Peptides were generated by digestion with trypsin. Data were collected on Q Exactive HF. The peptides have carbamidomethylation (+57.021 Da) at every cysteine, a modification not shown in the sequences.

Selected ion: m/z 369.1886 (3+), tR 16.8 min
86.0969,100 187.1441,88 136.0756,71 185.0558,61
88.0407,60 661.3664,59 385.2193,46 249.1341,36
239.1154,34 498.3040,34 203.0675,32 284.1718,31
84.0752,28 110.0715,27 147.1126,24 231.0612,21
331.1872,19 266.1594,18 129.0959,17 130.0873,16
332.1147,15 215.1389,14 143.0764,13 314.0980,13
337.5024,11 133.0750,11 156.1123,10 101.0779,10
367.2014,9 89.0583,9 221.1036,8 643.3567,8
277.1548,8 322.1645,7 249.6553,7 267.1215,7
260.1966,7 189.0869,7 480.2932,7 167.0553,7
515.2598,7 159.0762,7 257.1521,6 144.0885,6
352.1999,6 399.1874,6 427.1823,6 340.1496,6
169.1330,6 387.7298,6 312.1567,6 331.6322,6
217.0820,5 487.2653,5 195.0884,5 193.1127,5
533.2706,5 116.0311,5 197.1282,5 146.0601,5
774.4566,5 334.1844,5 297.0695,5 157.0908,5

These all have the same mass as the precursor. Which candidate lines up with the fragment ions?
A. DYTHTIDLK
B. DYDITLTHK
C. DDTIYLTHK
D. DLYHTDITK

C, DDTIYLTHK. Ion types: b and y; matched: 2 for A, 6 for B, 11 for C and 1 for D.

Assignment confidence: 0.99
Assignments: 86.0969 immonium L/I, 88.0407 a1, 110.0715 immonium H, 130.0873 y1-NH3, 136.0756 immonium Y, 147.1126 y1, 187.1441 TI-CO internal, 189.0869 DT-CO internal, 193.1127 y3++, 197.1282 TI-H2O internal, 203.0675 a2, 215.1389 TI internal, 217.0820 DT internal, 221.1036 TH-H2O internal, 231.0612 b2, 239.1154 TH internal, 249.6553 y4++, 266.1594 y2-H2O, 277.1548 IY internal, 284.1718 y2, 314.0980 b3-H2O, 331.1872 y5++, 352.1999 LTH internal, 385.2193 y3, 387.7298 y6++, 427.1823 b4-H2O, 480.2932 y4-H2O, 498.3040 y4, 515.2598 YLTH internal, 643.3567 y5-H2O, 661.3664 y5, 774.4566 y6